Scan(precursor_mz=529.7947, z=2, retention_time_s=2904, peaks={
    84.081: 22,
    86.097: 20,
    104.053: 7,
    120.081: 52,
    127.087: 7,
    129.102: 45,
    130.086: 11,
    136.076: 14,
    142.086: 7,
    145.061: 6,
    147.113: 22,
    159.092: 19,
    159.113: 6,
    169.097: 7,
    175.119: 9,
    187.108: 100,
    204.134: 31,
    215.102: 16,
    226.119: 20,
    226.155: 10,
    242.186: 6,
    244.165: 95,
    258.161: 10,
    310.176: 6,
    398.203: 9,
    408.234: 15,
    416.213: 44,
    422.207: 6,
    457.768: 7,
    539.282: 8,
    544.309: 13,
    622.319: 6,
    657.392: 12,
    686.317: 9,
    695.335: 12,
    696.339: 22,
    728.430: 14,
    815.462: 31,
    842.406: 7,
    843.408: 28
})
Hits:
- GSVSALKPDGK - high
Molecular formula: C45H79N13O16
Theoretical neutral mass: 1057.5768 Da
Share of listed intensity explained: 56%
Bonds covered: 8 of 10
Precursor neutral mass: 1057.575 Da
Fragment annotation: 84.081 = immonium K-NH3 | 86.097 = immonium L/I | 129.102 = y1-H2O | 130.086 = y1-NH3 | 145.061 = b2 | 147.113 = y1 | 187.108 = y2-NH3 | 204.134 = y2 | 226.119 = b3-H2O | 226.155 = KP internal | 242.186 = LK internal | 398.203 = y4-H2O | 408.234 = y8^2+ | 416.213 = y4 | 457.768 = y9^2+ | 544.309 = y5 | 657.392 = y6 | 728.430 = y7 | 815.462 = y8

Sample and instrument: The material is from Segatella baroniae B14. Experimental condition: strain: B14; material: cells; medium: M2-B. Proteins were digested with trypsin. Instrument: Q Exactive HF (fragmentation by HCD).